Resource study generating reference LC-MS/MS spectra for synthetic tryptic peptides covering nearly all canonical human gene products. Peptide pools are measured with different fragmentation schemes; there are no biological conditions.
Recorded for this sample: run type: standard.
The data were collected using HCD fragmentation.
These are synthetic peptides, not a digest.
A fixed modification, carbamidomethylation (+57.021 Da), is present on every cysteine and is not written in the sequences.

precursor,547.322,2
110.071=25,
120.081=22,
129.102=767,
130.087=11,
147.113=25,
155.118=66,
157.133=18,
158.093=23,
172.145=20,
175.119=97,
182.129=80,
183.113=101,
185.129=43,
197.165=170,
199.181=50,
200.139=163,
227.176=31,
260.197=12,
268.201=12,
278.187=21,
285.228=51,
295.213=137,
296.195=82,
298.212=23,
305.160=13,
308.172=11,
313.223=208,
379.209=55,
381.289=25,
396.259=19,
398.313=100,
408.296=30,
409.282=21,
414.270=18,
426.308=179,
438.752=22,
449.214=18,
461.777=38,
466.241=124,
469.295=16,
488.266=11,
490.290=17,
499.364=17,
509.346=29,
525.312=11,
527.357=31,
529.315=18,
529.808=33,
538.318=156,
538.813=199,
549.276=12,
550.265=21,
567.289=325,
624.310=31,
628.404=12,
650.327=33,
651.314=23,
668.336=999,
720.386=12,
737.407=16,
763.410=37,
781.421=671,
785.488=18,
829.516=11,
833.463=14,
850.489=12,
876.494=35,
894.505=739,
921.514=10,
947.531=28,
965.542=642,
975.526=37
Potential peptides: {"KALLTTSGFR": "99%"}
Formula: C49H84N14O14 | Theoretical neutral mass: 1092.6291 Da | Bond coverage: 8 of 9 | Residues the ladder does not order: G8-F9
Peak annotations:
- 120.081: immonium F
- 157.133: internal-AL-CO
- 158.093: y(1)-NH3+
- 172.145: a(2)+
- 175.119: y(1)+
- 182.129: b(2)-H2O+
- 183.113: b(2)-NH3+
- 185.129: internal-AL
- 199.181: internal-LL-CO
- 200.139: b(2)+
- 227.176: internal-LL
- 285.228: a(3)+
- 295.213: b(3)-H2O+
- 296.195: b(3)-NH3+
- 298.212: internal-ALL
- 305.160: y(2)-NH3+
- 313.223: b(3)+
- 379.209: y(3)+
- 398.313: a(4)+
- 408.296: b(4)-H2O+
- 409.282: b(4)-NH3+
- 426.308: b(4)+
- 438.752: y(8)-H2O++
- 449.214: y(4)-NH3+
- 466.241: y(4)+
- 499.364: a(5)+
- 509.346: b(5)-H2O+
- 527.357: b(5)+
- 538.318: prec-H2O++
- 538.813: prec-NH3++
- 549.276: y(5)-H2O+
- 550.265: y(5)-NH3+
- 567.289: y(5)+
- 628.404: b(6)+
- 650.327: y(6)-H2O+
- 651.314: y(6)-NH3+
- 668.336: y(6)+
- 763.410: y(7)-H2O+
- 781.421: y(7)+
- 876.494: y(8)-H2O+
- 894.505: y(8)+
- 947.531: y(9)-H2O+
- 965.542: y(9)+